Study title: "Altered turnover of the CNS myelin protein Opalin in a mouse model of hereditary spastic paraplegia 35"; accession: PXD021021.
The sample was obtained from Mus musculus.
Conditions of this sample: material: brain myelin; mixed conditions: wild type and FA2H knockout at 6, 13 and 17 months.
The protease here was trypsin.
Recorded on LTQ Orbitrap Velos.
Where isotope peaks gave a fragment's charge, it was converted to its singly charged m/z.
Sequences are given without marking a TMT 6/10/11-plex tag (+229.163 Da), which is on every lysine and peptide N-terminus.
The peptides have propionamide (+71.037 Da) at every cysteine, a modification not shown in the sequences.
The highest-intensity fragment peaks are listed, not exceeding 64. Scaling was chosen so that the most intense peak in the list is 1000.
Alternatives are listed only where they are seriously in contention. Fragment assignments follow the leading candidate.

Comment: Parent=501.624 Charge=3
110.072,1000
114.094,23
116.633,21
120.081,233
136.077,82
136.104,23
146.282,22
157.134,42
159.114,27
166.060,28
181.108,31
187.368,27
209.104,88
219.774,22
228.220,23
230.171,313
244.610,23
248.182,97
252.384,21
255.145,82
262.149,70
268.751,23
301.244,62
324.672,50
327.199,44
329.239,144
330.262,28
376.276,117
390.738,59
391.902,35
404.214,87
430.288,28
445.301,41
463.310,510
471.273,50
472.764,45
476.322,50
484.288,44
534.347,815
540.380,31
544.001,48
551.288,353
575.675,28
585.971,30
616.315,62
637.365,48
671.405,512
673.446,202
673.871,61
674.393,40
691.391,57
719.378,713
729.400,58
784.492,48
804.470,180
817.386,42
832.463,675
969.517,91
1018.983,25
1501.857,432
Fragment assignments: imm. H = 110.07, imm. F = 120.08, internal-HA-CO = 181.11, internal-HA = 209.10, cleaved tag = 230.17, y4-H2O^2+ = 327.20, y1 = 376.28, b1 = 404.21, y2-H2O = 445.30, y2 = 463.31, y3 = 534.35, b2 = 551.29, y4 = 671.41, b4 = 719.38, y5 = 784.49, a5 = 804.47, b5 = 832.46, b6 = 969.52
Candidate: CFPAIHASK
Confidence: 99%
Other possibilities: nothing close
Molecular formula: C63[13C]8H113N15[15N]2O16S
Matched intensity: 71%
Bond coverage: 7 of 8
Protein match: Choline transporter-like protein 2 (Slc44a2, Q8BY89)
Residues: 172-180
Species: Mus musculus
Order not fixed by the main ion series: P3-A4